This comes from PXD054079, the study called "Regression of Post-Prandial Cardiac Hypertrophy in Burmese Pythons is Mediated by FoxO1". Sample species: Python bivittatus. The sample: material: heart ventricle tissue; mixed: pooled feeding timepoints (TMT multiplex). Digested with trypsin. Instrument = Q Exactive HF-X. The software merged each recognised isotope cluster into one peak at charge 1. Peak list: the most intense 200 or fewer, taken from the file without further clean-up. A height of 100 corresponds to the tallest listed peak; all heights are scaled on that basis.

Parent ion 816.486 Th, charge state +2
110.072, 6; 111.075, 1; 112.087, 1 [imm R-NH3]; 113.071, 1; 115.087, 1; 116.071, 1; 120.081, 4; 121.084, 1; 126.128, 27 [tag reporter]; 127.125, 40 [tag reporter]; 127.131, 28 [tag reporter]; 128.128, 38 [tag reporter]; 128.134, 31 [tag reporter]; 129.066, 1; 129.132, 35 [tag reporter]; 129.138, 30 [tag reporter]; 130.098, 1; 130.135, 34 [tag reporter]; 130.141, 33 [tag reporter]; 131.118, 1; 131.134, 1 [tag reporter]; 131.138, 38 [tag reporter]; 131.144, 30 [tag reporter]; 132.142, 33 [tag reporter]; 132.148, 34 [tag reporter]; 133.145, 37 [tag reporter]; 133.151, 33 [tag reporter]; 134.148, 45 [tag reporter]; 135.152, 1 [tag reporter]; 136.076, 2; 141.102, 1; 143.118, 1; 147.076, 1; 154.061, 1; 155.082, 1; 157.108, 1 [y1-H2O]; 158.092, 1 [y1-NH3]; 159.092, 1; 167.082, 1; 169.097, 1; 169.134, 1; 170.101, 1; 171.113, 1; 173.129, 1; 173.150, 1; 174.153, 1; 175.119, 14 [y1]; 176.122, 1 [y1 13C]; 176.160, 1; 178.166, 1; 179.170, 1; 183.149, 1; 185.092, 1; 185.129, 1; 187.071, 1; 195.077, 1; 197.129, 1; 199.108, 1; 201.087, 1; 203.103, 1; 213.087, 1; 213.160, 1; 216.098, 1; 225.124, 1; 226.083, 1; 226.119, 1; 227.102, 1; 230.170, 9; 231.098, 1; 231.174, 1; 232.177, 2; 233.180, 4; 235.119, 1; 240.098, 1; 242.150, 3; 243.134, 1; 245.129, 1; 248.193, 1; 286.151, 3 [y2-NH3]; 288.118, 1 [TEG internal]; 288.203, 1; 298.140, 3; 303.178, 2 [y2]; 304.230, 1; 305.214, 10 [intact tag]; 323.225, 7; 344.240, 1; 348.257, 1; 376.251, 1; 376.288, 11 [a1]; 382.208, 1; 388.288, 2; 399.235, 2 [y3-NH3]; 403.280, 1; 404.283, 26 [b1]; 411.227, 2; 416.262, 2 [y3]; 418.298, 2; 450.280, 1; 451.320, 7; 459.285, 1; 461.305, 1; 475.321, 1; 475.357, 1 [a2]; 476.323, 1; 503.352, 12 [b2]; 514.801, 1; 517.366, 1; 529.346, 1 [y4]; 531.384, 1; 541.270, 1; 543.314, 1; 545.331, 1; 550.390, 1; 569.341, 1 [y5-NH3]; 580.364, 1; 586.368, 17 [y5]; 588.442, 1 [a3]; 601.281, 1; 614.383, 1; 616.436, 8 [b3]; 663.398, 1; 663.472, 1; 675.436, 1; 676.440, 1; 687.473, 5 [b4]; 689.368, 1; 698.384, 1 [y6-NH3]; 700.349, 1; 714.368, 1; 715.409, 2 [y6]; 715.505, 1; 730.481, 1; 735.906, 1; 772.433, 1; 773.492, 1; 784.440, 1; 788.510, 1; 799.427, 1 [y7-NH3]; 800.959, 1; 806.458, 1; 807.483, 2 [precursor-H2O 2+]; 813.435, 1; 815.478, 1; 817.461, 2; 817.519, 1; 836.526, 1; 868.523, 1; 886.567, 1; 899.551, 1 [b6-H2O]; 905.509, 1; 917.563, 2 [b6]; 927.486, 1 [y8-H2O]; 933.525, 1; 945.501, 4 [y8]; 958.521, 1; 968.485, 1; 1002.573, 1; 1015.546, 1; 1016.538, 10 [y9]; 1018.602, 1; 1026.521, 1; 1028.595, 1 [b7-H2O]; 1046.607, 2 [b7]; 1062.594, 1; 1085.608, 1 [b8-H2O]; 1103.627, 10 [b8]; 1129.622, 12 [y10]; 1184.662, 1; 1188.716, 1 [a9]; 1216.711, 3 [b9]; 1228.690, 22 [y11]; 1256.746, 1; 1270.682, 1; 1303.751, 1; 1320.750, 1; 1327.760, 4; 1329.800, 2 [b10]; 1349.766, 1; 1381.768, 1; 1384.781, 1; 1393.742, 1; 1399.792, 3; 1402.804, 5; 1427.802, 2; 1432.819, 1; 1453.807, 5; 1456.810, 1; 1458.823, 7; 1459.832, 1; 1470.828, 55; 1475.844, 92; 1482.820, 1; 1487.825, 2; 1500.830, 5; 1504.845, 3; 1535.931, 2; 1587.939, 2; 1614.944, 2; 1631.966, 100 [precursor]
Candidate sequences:
1) [TMTpro]-VVLAETEGILQR (very strong)
Theoretical neutral mass: 1630.9579 Da
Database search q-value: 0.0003
Observed mass: 1630.957 Da
Order taken from the database: E5-T6